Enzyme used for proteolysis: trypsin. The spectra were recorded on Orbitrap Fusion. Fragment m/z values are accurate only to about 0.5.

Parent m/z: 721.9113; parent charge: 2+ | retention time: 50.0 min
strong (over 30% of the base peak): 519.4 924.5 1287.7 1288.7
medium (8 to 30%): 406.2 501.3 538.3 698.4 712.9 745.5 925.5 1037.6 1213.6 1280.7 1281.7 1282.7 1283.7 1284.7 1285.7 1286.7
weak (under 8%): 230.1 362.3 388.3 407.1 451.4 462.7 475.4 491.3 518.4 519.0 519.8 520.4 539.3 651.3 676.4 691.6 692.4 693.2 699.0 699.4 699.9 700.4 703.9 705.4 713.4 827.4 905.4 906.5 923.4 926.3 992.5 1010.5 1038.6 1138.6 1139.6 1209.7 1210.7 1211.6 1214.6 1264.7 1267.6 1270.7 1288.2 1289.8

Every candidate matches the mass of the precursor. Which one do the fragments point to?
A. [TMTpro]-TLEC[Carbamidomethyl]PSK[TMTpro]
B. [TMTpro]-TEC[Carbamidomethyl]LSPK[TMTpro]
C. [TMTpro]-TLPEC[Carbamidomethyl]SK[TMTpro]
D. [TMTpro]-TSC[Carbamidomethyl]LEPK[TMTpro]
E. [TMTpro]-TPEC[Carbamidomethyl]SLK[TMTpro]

[TMTpro]-TLPEC[Carbamidomethyl]SK[TMTpro], candidate C.

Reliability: 99%
Peak labels: b1+ 406.2 | b1+ iso1 407.1 | y1+ 451.4 | y5++ 462.7 | a2+ 491.3 | b2-H2O+ 501.3 | b2+ 519.4 | y2+ 538.3 | y2+ iso1 539.3 | y3+ 698.4 | precursor-H2O++ 712.9 | b4+ 745.5 | y4+ 827.4 | b5+ 905.4 | y5+ 924.5 | y5+ iso1 925.5 | b6+ 992.5 | y6+ 1037.6 | y6+ iso1 1038.6